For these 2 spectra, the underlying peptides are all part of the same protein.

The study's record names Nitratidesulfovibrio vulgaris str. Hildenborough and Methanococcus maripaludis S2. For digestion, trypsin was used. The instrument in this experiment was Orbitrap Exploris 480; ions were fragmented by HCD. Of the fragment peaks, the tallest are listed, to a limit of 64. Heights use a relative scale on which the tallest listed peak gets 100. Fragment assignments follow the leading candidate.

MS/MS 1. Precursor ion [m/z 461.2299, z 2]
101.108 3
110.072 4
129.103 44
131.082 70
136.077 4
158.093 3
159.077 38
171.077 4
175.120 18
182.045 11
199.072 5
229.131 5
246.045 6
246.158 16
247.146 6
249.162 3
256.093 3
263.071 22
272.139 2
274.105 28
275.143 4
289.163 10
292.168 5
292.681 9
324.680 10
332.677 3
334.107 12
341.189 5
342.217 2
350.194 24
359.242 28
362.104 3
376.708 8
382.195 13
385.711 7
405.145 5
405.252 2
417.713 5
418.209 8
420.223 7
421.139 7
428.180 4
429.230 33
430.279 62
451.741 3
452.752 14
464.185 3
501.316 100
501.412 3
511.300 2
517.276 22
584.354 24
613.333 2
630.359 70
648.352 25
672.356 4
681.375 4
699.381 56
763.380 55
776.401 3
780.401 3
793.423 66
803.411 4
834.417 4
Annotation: y5 = 501.32 | a2 = 131.08 | y4 = 430.28 | y7-CH4SO = 699.38 | y7 = 763.38 | b2 = 159.08 | parent-CH4SO^2 = 429.23 | b3 = 274.11 | y3 = 359.24 | y6 = 648.35 | y6-CH4SO = 584.35 | y7-CH4SO^2 = 350.19 | internal DM(+15.99) = 263.07 | y1 = 175.12 | y2 = 246.16 | y7^2 = 382.20 | internal ADM(+15.99) = 334.11 | y6^2 = 324.68 | y6-CH4SO^2 = 292.68 | y8-CH4SO^2 = 385.71 | b4 = 421.14 | y8^2 = 417.71 | internal ADM(+15.99)A = 405.15 | y2-NH3 = 229.13 | b5-CH4SO = 428.18 | y8 = 834.42 | b3-H2O = 256.09 | y1-NH3 = 158.09 | y3-NH3 = 342.22
Candidate: SADM(+15.99)AALAR, near certain
Probably co-isolated: KYLVENR, 2+, precursor 461.26. Ions: y2 = 289.16 | b2 = 292.17 | b3 = 405.25 | y3 = 418.21 | y4 = 517.28 | y5 = 630.36 | y6 = 793.42

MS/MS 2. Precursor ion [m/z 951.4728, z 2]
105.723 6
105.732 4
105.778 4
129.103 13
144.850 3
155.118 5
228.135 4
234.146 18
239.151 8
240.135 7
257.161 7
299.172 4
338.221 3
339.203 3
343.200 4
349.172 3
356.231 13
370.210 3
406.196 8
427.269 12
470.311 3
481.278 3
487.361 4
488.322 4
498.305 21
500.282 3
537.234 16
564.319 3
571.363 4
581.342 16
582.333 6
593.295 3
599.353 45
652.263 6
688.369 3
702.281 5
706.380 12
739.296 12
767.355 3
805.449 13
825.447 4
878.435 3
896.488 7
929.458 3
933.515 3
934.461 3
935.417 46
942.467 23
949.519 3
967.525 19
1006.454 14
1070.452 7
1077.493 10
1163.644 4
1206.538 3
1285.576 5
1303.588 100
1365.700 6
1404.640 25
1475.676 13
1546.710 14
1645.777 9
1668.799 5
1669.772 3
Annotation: y13 = 1303.59 | y9 = 935.42 | b6 = 599.35 | y14 = 1404.64 | parent-H2O^2 = 942.47 | b5 = 498.31 | b10 = 967.53 | y2 = 234.15 | b6-H2O = 581.34 | y5 = 537.23 | y10 = 1006.45 | y16 = 1546.71 | y15 = 1475.68 | y1-H2O = 129.10 | b3 = 356.23 | b4 = 427.27 | y7 = 739.30 | y11 = 1077.49 | y17 = 1645.78 | b2-H2O = 239.15 | y4 = 406.20 | b2-NH3 = 240.14 | b9 = 896.49 | b2 = 257.16 | b12^2 = 582.33 | y6 = 652.26 | b14 = 1365.70 | b17 = 1668.80 | y13-H2O = 1285.58 | b8 = 825.45 | b12 = 1163.64 | internal QVA = 299.17 | internal VAAT = 343.20 | internal QV = 228.14 | b10-H2O = 949.52 | b5-NH3 = 481.28 | b3-H2O = 338.22 | b3-NH3 = 339.20 | y12 = 1206.54 | internal QVAA = 370.21 | y3 = 349.17 | a5 = 470.31
Candidate: KQVAATPEAAPVSDMGDSK, near certain

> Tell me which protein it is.
Peptidoglycan-associated lipoprotein (pal, Q726K3, Nitratidesulfovibrio vulgaris).

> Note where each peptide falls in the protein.
KQVAATPEAAPVSDMGDSK (26-44), SADMAALAR (45-53).

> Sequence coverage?
17% coverage, from 28 of 167 residues.